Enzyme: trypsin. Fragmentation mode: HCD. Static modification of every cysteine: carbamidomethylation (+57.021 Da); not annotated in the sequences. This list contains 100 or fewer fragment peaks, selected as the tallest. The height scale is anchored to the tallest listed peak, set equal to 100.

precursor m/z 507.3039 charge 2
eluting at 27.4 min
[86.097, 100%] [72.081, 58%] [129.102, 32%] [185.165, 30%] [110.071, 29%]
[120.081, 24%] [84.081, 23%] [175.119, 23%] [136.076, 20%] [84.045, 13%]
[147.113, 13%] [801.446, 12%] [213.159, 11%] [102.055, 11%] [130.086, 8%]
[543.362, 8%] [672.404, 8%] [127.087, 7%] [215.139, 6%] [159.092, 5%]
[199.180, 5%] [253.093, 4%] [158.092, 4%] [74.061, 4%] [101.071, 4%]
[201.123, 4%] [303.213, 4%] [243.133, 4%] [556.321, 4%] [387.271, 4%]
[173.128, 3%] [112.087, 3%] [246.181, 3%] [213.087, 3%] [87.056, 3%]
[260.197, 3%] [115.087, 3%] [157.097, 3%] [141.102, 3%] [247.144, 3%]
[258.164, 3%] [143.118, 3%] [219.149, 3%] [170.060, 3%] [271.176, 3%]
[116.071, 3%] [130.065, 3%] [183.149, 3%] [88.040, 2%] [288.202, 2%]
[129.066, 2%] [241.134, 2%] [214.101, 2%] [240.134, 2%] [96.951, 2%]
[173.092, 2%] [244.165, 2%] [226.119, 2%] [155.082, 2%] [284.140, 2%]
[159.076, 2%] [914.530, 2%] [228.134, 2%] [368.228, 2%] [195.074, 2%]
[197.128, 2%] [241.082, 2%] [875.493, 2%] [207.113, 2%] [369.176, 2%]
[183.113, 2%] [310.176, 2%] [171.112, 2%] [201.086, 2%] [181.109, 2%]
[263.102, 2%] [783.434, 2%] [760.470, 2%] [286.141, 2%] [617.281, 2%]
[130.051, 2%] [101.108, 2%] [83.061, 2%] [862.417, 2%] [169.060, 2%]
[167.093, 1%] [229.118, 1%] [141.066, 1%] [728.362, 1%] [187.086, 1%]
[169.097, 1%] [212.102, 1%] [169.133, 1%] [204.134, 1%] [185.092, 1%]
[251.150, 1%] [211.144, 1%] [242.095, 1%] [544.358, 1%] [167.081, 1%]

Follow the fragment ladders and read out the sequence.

The precursor appears at m/z 507.3039 with charge 2+; its neutral mass is 1012.593 Da.

y ions: C-terminus first, starting mass water plus a proton (19.018):
y1 175.119: +156.101 = R
y2 288.202: +113.083 = L/I
y3 387.271: +99.069 = V
y ion 543.362: +156.091 = a gap that may be R, or G + V (this step gives no order)
y ion 672.404: +129.042 = E
y ion 801.446: +129.042 = E
y ion 914.530: +113.084 = L/I
From the last y ion to the whole peptide (MH+): 99.07 = V

These singly charged ions give only part of the sequence: VLEE[156.091]VLR. L stands for leucine or isoleucine, which have the same mass.

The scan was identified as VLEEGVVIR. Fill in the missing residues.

GV weighs 156.090, for the gap of 156.091.
Total: 1012.592 Da calculated, 1012.593 Da from the precursor.

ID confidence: near certain
Peak identities: 175.119 -> y1+ +R | 288.202 -> y2+ +I | 387.271 -> y3+ +V | 543.362 -> y5+ +GV | 672.404 -> y6+ +E | 801.446 -> y7+ +E | 914.530 -> y8+ +L | 213.159 -> b2+ +VL | 158.092 -> y1-NH3+ | 271.176 -> y2-NH3+ | 783.434 -> y7-H2O+ | 185.165 -> a2+ | 129.102 -> internal GV-CO | 157.097 -> internal GV | 215.139 -> internal LE-CO | 243.133 -> internal LE | 286.141 -> internal EGV | 72.081 -> imm(V) | 84.045 -> imm(E-H2O) | 86.097 -> imm(L/I) | 102.055 -> imm(E) | 112.087 -> imm(R-NH3)